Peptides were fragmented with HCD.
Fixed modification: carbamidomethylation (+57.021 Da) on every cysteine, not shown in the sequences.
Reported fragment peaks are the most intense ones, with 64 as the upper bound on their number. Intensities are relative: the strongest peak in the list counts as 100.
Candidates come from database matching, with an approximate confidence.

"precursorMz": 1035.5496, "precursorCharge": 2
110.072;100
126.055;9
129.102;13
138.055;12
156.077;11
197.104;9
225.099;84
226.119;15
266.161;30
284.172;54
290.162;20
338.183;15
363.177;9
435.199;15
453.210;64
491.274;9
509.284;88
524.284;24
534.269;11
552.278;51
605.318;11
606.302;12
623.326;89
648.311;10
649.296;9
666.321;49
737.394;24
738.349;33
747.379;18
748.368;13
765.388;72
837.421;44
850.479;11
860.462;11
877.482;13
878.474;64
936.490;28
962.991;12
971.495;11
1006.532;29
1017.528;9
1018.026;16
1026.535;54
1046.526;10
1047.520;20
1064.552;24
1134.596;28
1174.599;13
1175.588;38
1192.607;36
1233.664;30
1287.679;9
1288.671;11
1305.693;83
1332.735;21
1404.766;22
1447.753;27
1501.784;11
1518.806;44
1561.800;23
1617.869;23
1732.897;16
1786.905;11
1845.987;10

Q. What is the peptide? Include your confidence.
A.
- HSLDVNVIQQVVDNPQHK (confidence 0.90)

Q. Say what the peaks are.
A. y2+ 284.17, y4+ 509.28, y5+ 623.33, y6+ 738.35, y7+ 837.42, y8+ 936.49, y9+ 1064.55, y10+ 1192.61, y11+ 1305.69, y12+ 1404.77, y13+ 1518.81, y14+ 1617.87, y15+ 1732.90, y16+ 1845.99, b2+ 225.10, b3+ 338.18, b4+ 453.21, b5+ 552.28, b6+ 666.32, b7+ 765.39, b8+ 878.47, b9+ 1006.53, b10+ 1134.60, b11+ 1233.66, b12+ 1332.74, b13+ 1447.75, b14+ 1561.80, b16+ 1786.91, y1-H2O+ 129.10, y2-H2O+ 266.16, y4-H2O+ 491.27, y5-NH3+ 606.30, y9-NH3+ 1047.52, y10-H2O+ 1174.60, y10-NH3+ 1175.59, y11-H2O+ 1287.68, y11-NH3+ 1288.67, y13-NH3+ 1501.78, b4-H2O+ 435.20, b5-H2O+ 534.27, b6-H2O+ 648.31, b6-NH3+ 649.30, b7-H2O+ 747.38, b7-NH3+ 748.37, b8-H2O+ 860.46, a2+ 197.10, a5+ 524.28, a7+ 737.39, a8+ 850.48, parent-H2O++ 1026.54, internal PQ 226.12, internal PQH 363.18, imm H 110.07